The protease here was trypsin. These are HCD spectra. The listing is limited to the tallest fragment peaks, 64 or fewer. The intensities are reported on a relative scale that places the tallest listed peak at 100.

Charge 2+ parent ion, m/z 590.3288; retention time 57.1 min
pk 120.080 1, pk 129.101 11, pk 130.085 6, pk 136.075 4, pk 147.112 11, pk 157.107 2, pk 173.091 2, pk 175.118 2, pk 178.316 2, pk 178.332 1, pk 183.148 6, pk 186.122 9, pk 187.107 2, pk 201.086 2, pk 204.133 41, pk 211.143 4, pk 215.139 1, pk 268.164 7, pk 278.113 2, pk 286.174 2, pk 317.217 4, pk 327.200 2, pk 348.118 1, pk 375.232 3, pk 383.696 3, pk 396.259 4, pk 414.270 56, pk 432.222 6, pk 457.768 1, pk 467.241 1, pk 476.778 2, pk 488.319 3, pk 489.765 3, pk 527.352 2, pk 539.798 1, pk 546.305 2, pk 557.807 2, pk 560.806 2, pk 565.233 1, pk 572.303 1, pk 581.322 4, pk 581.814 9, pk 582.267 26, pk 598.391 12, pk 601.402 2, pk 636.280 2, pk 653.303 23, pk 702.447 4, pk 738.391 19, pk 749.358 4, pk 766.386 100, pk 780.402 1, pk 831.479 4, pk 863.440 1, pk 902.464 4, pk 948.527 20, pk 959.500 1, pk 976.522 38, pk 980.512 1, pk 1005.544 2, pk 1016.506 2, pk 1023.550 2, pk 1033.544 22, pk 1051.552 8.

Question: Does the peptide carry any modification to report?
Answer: Nope.

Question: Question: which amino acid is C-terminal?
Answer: Lysine, K.

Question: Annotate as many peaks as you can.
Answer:
147.112	y1 +K
204.133	y2 +G
317.217	y3 +L
414.270	y4 +P
527.352	y5 +L
598.391	y6 +A
1023.550	y9 +YFD
467.241	b3 +RYF
582.267	b4 +D
653.303	b5 +A
766.386	b6 +L
383.696	b6^2
863.440	b7 +P
432.222	b7^2
976.522	b8 +L
1033.544	b9 +G
129.101	y1-H2O
130.085	y1-NH3
186.122	y2-H2O
187.107	y2-NH3
396.259	y4-H2O
1005.544	y9-H2O
565.233	b4-NH3
636.280	b5-NH3
749.358	b6-NH3
959.500	b8-NH3
738.391	a6
948.527	a8
581.322	precursor-H2O^2
581.814	precursor-NH3^2
183.148	int(LP-CO)
211.143	int(LP)
268.164	int(PLG)
120.080	imm. F
136.075	imm. Y

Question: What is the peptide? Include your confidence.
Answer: RYFDALPLGK
Estimated confidence: 99%

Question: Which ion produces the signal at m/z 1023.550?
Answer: That's y9 at m/z 1023.550, in other words the last 9 residues (YFDALPLGK), charge 1+.